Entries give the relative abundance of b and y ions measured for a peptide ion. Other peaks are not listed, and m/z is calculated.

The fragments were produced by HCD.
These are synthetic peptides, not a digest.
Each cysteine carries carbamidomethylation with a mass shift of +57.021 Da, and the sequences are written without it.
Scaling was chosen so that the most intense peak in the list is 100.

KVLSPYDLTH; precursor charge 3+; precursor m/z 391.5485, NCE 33
129.066  1 y2^2
156.077  100 y1
185.608  1 y3^2
228.171  1 b2
257.124  27 y2
341.255  5 b3
370.208  6 y3
373.179  3 y6^2
428.287  25 b4
485.235  20 y4
525.340  8 b5
648.299  5 y5
745.352  1 y6

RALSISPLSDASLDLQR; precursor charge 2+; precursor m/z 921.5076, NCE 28
175.119  23 y1
303.178  3 y2
416.262  100 y3
541.346  4 b5
628.378  12 b6
802.442  88 y7
1040.573  90 b10
1214.638  9 y11
1301.670  5 y12
1426.754  71 b14
1539.838  4 b15
1667.896  11 b16

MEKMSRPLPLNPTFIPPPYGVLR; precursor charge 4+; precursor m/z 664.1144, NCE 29
175.119  5 y1
261.090  4 b2
352.708  10 y6^2
401.235  46 y7^2
444.293  4 y4
449.761  100 y8^2
548.286  9 b14^3
592.320  6 b10^2
607.356  9 y5
618.332  3 b16^3
649.341  38 b11^2
697.868  12 b12^2
704.409  37 y6
748.392  25 b13^2
756.395  3 b20^3
801.462  46 y7
821.926  41 b14^2
840.977  2 y15^2
878.468  25 b15^2
898.515  92 y8
973.496  3 b8
1183.624  3 b21^2
1183.633  3 b10
1297.676  7 b11

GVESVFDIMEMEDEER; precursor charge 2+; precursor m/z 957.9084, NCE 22
157.097  10 b2
175.119  8 y1
286.140  10 b3
304.162  7 y2
373.172  14 b4
433.204  12 y3
472.240  38 b5
548.231  26 y4
619.309  18 b6
677.274  30 y5
722.292  2 y11^2
734.336  18 b7
771.826  1 y12^2
808.314  41 y6
815.342  6 y13^2
847.420  43 b8
879.863  17 y14^2
937.357  66 y7
978.460  22 b9
1068.397  100 y8
1107.503  16 b10
1181.481  26 y9
1238.543  7 b11
1296.508  45 y10
1367.586  5 b12
1443.577  85 y11
1542.645  7 y12
1629.677  2 y13

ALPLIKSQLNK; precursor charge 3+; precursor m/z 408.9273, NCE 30
147.113  100 y1
185.128  56 b2
261.156  24 y2
359.216  14 y6^2
374.240  7 y3
415.758  47 y7^2
472.300  61 y8^2
520.827  81 y9^2
589.330  62 y5
717.425  76 y6
830.509  62 y7
943.594  17 y8

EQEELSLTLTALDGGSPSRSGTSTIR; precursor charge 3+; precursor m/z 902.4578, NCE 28
175.119  3 y1
258.108  16 b2
387.151  7 b3
516.194  8 b4
531.289  3 y10^2
629.278  6 b5
631.826  30 y13^2
689.339  10 y14^2
716.310  4 b6
745.882  11 y15^2
781.400  18 y16^2
829.394  2 b7
831.924  43 y17^2
888.466  33 y18^2
938.990  66 y19^2
995.532  40 y20^2
1039.048  100 y21^2
1095.590  33 y22^2
1160.111  23 y23^2
1215.610  3 b11
1224.632  9 y24^2

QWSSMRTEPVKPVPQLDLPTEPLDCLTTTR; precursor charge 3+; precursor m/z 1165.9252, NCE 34
175.119  15 y1
538.774  8 y9^2
702.345  10 y12^2
714.359  9 b12^2
751.377  58 y6
866.404  11 y7
985.499  10 y17^2
990.504  9 b17^2
1006.441  25 b8
1076.541  66 y9
1202.562  41 b10
1205.583  19 y10
1306.631  14 y11
1330.657  34 b11
1403.683  100 y12
1516.768  22 y13
1526.778  27 b13
1631.795  10 y14

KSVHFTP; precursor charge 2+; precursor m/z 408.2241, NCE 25
116.071  100 y1
216.134  1 b2
217.118  21 y2
226.634  2 b4^2
300.169  12 b5^2
315.203  1 b3
350.692  37 b6^2
364.187  1 y3
452.262  21 b4
501.246  2 y4
599.330  15 b5
687.346  3 y6
700.378  44 b6

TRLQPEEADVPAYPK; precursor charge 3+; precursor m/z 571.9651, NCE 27
147.113  3 y1
244.166  23 y2
250.153  5 b4^2
258.156  5 b2
288.163  22 y5^2
298.679  8 b5^2
337.697  4 y6^2
363.201  12 b6^2
371.240  3 b3
407.229  8 y3
427.722  24 b7^2
463.241  11 b8^2
478.266  4 y4
499.299  100 b4
520.754  9 b9^2
570.288  4 b10^2
575.319  96 y5
608.298  17 y11^2
674.387  18 y6
725.394  23 b6
789.414  33 y7
854.437  22 b7
860.451  25 y8
925.474  5 b8
989.494  30 y9
1040.501  40 b9
1118.536  1 y10
1139.569  8 b10
1307.659  1 b12